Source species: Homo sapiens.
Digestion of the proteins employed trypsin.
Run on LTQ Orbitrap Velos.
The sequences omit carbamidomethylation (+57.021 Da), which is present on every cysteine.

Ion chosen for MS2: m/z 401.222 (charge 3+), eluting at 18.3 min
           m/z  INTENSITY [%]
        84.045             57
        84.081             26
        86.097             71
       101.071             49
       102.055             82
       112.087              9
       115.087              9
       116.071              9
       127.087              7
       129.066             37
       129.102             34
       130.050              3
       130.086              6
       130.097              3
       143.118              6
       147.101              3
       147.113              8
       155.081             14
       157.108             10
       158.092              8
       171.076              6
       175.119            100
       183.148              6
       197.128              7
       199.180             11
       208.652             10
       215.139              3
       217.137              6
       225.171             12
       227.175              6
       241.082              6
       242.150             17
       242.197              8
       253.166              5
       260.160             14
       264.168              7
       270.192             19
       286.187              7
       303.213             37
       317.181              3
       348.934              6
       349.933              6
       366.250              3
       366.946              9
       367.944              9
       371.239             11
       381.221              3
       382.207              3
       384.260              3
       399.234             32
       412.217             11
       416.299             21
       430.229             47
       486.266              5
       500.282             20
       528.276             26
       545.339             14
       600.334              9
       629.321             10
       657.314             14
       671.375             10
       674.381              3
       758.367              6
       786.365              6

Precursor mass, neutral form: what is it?
Subtract 1.00728 from the m/z and multiply the result by 3: 1200.644 Da.

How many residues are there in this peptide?
Residue count: 9.

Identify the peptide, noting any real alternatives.
RLEEEEIKR
Certainty: 99%
Also possible: none found

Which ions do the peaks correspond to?
84.045: immonium E-H2O
84.081: immonium K-NH3
86.097: immonium L/I
102.055: immonium E
112.087: immonium R-NH3
127.087: b2-NH3^2
157.108: y1-H2O
158.092: y1-NH3
175.119: y1
208.652: y3^2
242.197: a2
253.166: b2-NH3
264.168: y4-H2O^2
270.192: b2
286.187: y2-NH3
303.213: y2
371.239: a3
381.221: b3-H2O
382.207: b3-NH3
399.234: b3
416.299: y3
500.282: a4
528.276: b4
545.339: y4
629.321: a5
657.314: b5
674.381: y5
758.367: a6
786.365: b6